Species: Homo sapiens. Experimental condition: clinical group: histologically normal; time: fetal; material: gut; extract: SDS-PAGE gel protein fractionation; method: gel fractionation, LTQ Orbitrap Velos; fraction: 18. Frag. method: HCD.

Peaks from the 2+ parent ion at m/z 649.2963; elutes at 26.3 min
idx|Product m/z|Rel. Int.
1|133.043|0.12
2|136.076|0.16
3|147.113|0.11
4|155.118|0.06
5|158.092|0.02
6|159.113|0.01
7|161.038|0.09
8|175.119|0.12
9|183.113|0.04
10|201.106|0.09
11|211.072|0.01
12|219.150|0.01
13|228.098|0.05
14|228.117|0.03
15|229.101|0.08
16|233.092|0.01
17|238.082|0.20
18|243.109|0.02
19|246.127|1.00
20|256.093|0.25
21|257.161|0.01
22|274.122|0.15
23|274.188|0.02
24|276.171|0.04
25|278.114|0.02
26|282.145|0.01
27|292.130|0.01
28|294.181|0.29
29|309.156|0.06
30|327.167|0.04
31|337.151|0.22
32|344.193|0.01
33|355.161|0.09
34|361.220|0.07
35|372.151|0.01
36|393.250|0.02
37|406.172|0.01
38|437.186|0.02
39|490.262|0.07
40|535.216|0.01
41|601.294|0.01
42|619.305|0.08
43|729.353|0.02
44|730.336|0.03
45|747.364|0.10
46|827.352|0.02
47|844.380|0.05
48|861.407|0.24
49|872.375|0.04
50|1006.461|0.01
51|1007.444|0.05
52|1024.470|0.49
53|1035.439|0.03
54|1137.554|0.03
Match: C[+57.0215]IYNQEESVR
Certainty: confident
Could also be: none
Calculated mass: 1296.5769 Da; Share of listed intensity explained: 61%; Backbone bonds with an ion: 9 of 9; Neutral mass: 1296.578 Da; Order not shown by the fragments: none
Identified fragments:
* 175.119 = y1
* 274.188 = y2
* 361.220 = y3
* 490.262 = y4
* 619.305 = y5
* 747.364 = y6
* 861.407 = y7
* 1024.470 = y8
* 1137.554 = y9
* 274.122 = b2
* 437.186 = b3
* 158.092 = y1-NH3
* 257.161 = y2-NH3
* 344.193 = y3-NH3
* 601.294 = y5-H2O
* 729.353 = y6-H2O
* 730.336 = y6-NH3
* 844.380 = y7-NH3
* 1006.461 = y8-H2O
* 1007.444 = y8-NH3
* 133.043 = a1
* 246.127 = a2
* 243.109 = int(NQ)
* 278.114 = int(YN)
* 372.151 = int(NQE)
* 406.172 = int(YNQ)
* 535.216 = int(YNQE)
* 136.076 = imm. Y